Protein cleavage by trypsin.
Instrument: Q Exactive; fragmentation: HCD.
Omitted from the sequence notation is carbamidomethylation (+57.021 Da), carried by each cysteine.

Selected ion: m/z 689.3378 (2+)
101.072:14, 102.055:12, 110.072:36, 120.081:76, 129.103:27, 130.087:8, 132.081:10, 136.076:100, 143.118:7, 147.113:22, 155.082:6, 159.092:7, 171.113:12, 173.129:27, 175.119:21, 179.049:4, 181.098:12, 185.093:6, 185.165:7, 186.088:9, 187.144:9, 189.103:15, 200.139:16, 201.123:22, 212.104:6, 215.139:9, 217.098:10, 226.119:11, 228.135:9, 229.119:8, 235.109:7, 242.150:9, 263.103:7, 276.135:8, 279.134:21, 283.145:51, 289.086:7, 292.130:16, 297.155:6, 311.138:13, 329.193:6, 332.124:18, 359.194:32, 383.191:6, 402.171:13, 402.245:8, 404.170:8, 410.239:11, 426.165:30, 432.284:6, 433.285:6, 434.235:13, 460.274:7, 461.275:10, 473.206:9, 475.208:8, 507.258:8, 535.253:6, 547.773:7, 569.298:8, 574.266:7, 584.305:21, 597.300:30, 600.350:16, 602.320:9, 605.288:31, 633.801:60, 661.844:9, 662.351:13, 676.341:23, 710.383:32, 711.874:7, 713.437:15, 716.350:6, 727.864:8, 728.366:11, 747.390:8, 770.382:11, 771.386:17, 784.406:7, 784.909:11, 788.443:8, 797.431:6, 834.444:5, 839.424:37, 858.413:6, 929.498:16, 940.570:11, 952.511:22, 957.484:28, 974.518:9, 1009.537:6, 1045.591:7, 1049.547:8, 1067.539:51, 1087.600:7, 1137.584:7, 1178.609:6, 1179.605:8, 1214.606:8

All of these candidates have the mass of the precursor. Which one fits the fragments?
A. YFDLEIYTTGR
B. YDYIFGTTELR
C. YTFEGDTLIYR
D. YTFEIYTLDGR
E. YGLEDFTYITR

YFDLEIYTTGR, listed as A. Matched b and y ions by option: 10 for A, 2 for B, 2 for C, 2 for D and 2 for E.

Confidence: 99%
Peak identities:
- immonium E, 102.055
- immonium F, 120.081
- immonium Y, 136.076
- y1, 175.119
- a2, 283.145
- b2, 311.138
- b3, 426.165
- y4, 434.235
- y5, 597.300
- y6, 710.383
- y7, 839.424
- y8, 952.511
- y9, 1067.539
- y10, 1214.606